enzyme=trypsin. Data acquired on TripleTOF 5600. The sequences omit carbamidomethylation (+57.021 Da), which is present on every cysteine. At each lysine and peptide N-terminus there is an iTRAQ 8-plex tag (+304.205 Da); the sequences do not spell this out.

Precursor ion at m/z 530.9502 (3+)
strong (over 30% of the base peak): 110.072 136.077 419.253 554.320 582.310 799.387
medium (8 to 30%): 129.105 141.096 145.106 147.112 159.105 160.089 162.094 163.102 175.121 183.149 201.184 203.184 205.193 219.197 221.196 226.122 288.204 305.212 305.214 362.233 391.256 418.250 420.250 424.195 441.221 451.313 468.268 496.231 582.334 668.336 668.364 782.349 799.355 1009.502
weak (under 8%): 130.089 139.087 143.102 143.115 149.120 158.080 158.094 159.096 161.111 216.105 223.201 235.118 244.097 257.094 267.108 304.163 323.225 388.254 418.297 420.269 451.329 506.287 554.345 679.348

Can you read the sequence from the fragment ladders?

The neutral mass is 1589.829 Da for the 3+ precursor at m/z 530.9502.

y series from the C-terminal end, starting value H2O + H+ (19.018):
y1 175.121: +156.103 = R
y2 304.163: +129.042 = E
y3 441.221: +137.058 = H
y5 668.336: +227.115 = maybe L/I + N, or Q + V; order not shown
y6 799.387: +131.051 = M
Intact peptide (MH+) less the final y ion: 791.45 = unidentified residues

Here is the b series, read from the N-terminus and starting from a proton (1.007):
b1 419.253: +418.246 = N with the terminal +304.21
b2 582.310: +163.057 = Y

Given the precursor mass, the b ion at 582.310 and the y ion at 799.387 break bonds that are 210.15 apart: maybe L/I + P; order not shown

Result: NY[210.15 Da]M[227.115 Da]HER, incomplete where a mass is shown.

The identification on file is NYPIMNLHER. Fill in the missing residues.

The gap of 210.15 is PI, calculated 210.137.
The gap of 227.115 is NL, calculated 227.127.
Its calculated mass is 1589.829 Da, and the precursor gives 1589.829.

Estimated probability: 99%
Matched peaks:
419.253 b_1
136.077 imm. Y
110.072 imm. H
582.310 b_2
554.320 a_2
799.387 y_6
175.121 y_1
305.212 tag ion
668.336 y_5
424.195 y_3-17
441.221 y_3
391.256 a_1
782.349 y_6-17
496.231 internal MNLH
267.108 internal HE
304.163 y_2
158.094 y_1-17